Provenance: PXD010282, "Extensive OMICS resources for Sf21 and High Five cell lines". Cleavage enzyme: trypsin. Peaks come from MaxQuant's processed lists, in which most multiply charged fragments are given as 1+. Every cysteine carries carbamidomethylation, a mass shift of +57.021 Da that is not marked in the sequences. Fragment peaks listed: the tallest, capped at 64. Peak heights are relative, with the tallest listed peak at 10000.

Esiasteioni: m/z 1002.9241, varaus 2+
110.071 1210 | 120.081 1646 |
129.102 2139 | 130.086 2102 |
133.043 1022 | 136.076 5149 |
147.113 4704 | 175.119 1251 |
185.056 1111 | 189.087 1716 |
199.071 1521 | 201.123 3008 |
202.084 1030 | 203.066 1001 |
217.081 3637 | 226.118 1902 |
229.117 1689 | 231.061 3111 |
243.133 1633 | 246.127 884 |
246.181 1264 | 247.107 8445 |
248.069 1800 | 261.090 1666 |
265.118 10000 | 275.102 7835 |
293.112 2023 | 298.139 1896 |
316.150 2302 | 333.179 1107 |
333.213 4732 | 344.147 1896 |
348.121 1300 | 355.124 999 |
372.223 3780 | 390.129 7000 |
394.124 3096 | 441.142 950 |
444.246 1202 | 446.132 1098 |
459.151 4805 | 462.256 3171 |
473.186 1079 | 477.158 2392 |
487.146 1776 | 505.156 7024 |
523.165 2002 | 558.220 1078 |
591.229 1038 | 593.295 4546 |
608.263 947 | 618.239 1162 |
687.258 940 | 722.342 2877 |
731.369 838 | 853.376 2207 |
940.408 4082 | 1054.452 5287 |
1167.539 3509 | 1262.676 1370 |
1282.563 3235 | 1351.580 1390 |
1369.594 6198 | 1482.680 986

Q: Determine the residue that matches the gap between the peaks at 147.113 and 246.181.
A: Delta = 99.068; match: valine (V) (residue mass 99.068).

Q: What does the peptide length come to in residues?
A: 17 amino acid residues.

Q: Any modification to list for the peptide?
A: No, there is none to report.

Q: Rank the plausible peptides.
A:
1) EYDDLSDLNSMEMESVK (confident)

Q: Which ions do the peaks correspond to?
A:
- 147.113: y1+
- 246.181: y2+
- 333.213: y3+
- 462.256: y4+
- 593.295: y5+
- 722.342: y6+
- 853.376: y7+
- 940.408: y8+
- 1054.452: y9+
- 1167.539: y10+
- 1282.563: y11+
- 1369.594: y12+
- 1482.680: y13+
- 293.112: b2+
- 523.165: b4+
- 129.102: y1-H2O+
- 130.086: y1-NH3+
- 444.246: y4-H2O+
- 1351.580: y12-H2O+
- 275.102: b2-H2O+
- 390.129: b3-H2O+
- 505.156: b4-H2O+
- 618.239: b5-H2O+
- 265.118: a2+
- 185.056: internal SD-H2O
- 189.087: internal ES-CO
- 199.071: internal ES-H2O
- 201.123: internal LS
- 202.084: internal NS
- 203.066: internal SD
- 217.081: internal ES
- 229.117: internal DL
- 231.061: internal DD
- 261.090: internal ME
- 298.139: internal DLS-H2O
- 316.150: internal DLS
- 344.147: internal DDL
- 348.121: internal SME
- 394.124: internal YDD
- 136.076: Y immonium

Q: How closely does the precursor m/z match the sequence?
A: The theoretical m/z is 1002.9243, which gives an error of -0.2 ppm.

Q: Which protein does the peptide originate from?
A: Membrane-associated progesterone receptor component 2 (LOC118263469, A0A9R0CWB9, Spodoptera frugiperda), residues 131 to 147; number of other genes with the same peptide: 1.

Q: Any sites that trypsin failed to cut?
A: Missed sites: 0.